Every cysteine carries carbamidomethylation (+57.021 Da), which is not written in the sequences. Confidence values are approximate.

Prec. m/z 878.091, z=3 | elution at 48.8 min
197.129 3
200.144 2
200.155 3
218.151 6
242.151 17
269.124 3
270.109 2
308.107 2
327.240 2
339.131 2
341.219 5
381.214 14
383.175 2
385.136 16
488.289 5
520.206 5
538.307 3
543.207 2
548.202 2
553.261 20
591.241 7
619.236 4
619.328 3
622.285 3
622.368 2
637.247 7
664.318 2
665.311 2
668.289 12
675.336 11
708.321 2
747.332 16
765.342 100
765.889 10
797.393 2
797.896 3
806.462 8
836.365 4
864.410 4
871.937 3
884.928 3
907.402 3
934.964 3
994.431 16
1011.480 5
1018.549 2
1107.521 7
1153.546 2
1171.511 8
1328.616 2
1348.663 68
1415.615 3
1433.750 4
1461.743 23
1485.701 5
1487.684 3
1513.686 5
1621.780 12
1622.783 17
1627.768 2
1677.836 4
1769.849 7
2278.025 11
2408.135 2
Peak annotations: 218.15 y2 +AK, 381.21 y3 +Y, 553.26 y5 +GD, 668.29 y6 +N[Deamidated], 765.34 y7 +P, 383.18 y7++, 864.41 y8 +V, 1011.48 y9 +F, 1171.51 y10 +C, 2278.03 y20, 242.15 b3 +AGL, 806.46 b8, 1018.55 b10 +PD, 1348.66 b13 +SQD, 1461.74 b14 +I, 1621.78 b15 +C, 884.93 b16++ +F, 747.33 y7-H2O, 1433.75 a14, 197.13 int(VP), 270.11 int(PN[Deamidated]G), 308.11 int(CF), 385.14 int(PN[Deamidated]GD), 543.21 int(PDSQD), 548.20 int(PN[Deamidated]GDY), 619.24 int(PN[Deamidated]GDYA), 1622.78 b15 13C
Plausible peptides:
* AGLISAHRPDSQDICFVPN[Deamidated]GDYAK (prob. 99%)
Chemical formula: C114H174N32O38S; Calculated monoisotopic mass: 2631.2388 Da; Share of listed intensity explained: 71%; Bonds covered: 13 of 23; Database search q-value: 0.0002; Observed mass: 2631.251 Da; Order not shown by the fragments: A1-L3, S5-R8, P9-D10, S11-D13, G20-D21, A23-K24

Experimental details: The sample: organism: Treponema phagedenis; material: cell pellet. Proteins were subjected to digestion with trypsin. Instrument for these spectra: Q Exactive.